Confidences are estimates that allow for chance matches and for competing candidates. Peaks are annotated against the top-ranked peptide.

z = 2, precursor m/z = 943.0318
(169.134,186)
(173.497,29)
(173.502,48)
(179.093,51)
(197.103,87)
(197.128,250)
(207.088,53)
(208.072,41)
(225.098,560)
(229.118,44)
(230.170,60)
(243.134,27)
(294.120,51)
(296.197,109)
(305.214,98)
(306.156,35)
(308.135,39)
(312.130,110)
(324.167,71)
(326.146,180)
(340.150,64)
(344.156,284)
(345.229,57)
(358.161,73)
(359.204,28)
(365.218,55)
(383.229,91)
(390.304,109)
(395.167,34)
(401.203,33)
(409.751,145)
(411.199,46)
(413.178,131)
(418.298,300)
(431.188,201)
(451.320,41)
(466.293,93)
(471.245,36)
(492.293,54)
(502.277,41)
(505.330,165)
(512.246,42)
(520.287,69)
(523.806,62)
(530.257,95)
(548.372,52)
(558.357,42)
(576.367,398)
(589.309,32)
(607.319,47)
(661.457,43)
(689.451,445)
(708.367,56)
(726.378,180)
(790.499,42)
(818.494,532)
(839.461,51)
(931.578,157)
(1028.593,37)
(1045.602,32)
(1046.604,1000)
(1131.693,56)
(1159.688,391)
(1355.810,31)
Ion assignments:
344.16 y3 +HST
431.19 y4 +S
530.26 y5 +V
726.38 y7 +PV
839.46 y8 +I
418.30 b1 +[+304.2071]-L
505.33 b2 +S
576.37 b3 +A
689.45 b4 +I
818.49 b5 +E
931.58 b6 +I
1046.60 b7 +D
1159.69 b8 +I
1355.81 b10 +PV
326.15 y3-H2O
413.18 y4-H2O
512.25 y5-H2O
708.37 y7-H2O
558.36 b3-H2O
1028.59 b7-H2O
390.30 a1
548.37 a3
661.46 a4
790.50 a5
1131.69 a8
169.13 int(PV-CO)
197.10 int(SH-CO)
197.13 int(PV)
207.09 int(SH-H2O)
225.10 int(SH)
229.12 int(ID)
243.13 int(IE)
294.12 int(SHS-H2O)
296.20 int(PVV)
306.16 int(VSH-H2O)
312.13 int(SHS)
324.17 int(VSH)
340.15 int(EID-H2O)
358.16 int(EID)
383.23 int(PVVS)
401.20 int(SAIE)
411.20 int(VSHS)
471.25 int(IEID)
520.29 int(PVVSH)
607.32 int(PVVSHS)
305.21 intact tag
Suggested sequence: [+304.2071]-LSAIEIDIPVVSHST
Match confidence: almost certain
Elemental formula: C78[13C]7H142N18[15N]2O27 | Mass error: -2.0 ppm | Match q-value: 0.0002 | Protein match: Claudin-12 (Cldn12, D4A8Y0) | Taxon: Rattus norvegicus | Order taken from the database: P9-V10, H13-T15

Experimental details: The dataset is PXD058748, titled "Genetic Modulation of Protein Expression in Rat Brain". The biological material was derived from Rattus norvegicus. Sample details: material: whole brain. Digestion: trypsin. Spectra were recorded on Orbitrap Fusion using HCD fragmentation.